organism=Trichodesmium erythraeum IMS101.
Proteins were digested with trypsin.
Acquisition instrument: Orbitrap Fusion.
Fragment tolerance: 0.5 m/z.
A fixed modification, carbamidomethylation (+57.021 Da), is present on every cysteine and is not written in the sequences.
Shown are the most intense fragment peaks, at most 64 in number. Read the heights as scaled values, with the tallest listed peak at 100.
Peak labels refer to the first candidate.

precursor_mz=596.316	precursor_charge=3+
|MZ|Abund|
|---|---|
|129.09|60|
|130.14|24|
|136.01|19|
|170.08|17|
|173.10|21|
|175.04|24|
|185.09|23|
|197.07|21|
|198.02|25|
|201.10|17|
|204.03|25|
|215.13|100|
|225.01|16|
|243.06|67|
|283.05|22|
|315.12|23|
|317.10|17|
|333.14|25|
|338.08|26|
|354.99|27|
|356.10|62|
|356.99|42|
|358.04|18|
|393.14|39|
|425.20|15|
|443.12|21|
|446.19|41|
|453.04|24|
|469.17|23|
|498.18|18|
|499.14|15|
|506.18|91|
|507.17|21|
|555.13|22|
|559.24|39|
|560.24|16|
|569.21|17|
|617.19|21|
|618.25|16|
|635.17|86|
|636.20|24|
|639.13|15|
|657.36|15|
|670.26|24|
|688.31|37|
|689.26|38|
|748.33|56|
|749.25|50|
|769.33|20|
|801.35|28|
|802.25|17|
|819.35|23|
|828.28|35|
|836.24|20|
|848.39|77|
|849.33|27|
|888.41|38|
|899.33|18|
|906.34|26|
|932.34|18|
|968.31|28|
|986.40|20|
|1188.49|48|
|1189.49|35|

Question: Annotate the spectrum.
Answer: y1 175.04 | y3^2 197.07 | a2 215.13 | b2-18 225.01 | b2 243.06 | y3 393.14 | a4 443.12 | y4 506.18 | y4 13C 507.17 | y5-18 617.19 | y5 635.17 | y5 13C 636.20 | y6 748.33 | y7-18 801.35 | y7-18 13C 802.25 | y7 819.35 | y8 906.34 | b9 968.31 | y11 1188.49 | y11 13C 1189.49

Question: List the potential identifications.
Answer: ELVEKPANSALELMSR (confidence 0.99)

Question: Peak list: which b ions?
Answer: b2 and b9.